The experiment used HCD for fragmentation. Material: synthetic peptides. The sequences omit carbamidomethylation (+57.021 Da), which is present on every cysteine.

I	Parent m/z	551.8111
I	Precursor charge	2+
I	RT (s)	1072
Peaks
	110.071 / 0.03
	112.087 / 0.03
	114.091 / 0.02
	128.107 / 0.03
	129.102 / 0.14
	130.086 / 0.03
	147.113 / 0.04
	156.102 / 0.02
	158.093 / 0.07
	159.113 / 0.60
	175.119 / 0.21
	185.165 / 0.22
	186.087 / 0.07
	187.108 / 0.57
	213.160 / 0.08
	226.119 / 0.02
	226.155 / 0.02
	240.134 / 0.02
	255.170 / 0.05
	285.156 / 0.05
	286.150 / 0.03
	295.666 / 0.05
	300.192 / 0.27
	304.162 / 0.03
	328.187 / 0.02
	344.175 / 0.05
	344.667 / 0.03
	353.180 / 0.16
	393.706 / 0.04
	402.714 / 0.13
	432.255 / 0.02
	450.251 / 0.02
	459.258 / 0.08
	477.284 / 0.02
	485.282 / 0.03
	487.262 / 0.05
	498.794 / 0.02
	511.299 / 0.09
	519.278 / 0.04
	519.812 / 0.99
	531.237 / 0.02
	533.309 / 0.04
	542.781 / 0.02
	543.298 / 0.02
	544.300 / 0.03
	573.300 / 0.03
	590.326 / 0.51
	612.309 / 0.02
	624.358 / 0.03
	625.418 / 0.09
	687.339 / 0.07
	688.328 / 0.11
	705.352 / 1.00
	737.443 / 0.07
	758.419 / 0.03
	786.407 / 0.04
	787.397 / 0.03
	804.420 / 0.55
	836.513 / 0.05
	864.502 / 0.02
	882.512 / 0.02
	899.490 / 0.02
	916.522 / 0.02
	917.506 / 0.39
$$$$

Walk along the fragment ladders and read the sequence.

The precursor at m/z 551.8111, charge 2+, has a neutral mass of 1101.608 Da.

y ladder as read from the C-terminus, with water plus a proton (19.018) as the base:
y1 175.119: +156.101 = R
y2 304.162: +129.043 = E
y3 432.255: +128.093 = K
y4 533.309: +101.054 = T
y5 590.326: +57.017 = G
y ion 916.522: +326.196 = residues left unassigned
Last y ion to MH+: 186.09 = possibly W, or S + V

b series read N-terminus first; origin at a proton (1.007):
b2 187.108: +186.101 = possibly S + V
b3 300.192: +113.084 = L/I

Between the cleavages of b 300.192 and y 590.326, by the precursor mass: 213.10 = possibly G + R, or N + V

Sequence with mass gaps: [186.101 Da]L[213.10 Da]GTKER. I and L are not distinguished.

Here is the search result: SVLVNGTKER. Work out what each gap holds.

186.101 = SV (calculated 186.100)
213.10 = VN (calculated 213.111)
The whole peptide comes to 1101.614 Da, against 1101.608 measured.

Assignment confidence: 0.90
Annotated peaks: 112.087 (imm R-17) | 158.093 (y1-17) | 159.113 (a2) | 175.119 (y1) | 187.108 (b2) | 286.150 (y2-18) | 295.666 (y5(2+)) | 300.192 (b3) | 304.162 (y2) | 344.175 (y6-17(2+)) | 393.706 (y7-17(2+)) | 432.255 (y3) | 450.251 (y8-17(2+)) | 533.309 (y4) | 543.298 (precursor-17(2+)) | 573.300 (y5-17) | 590.326 (y5) | 687.339 (y6-17) | 786.407 (y7-17) | 899.490 (y8-17) | 916.522 (y8)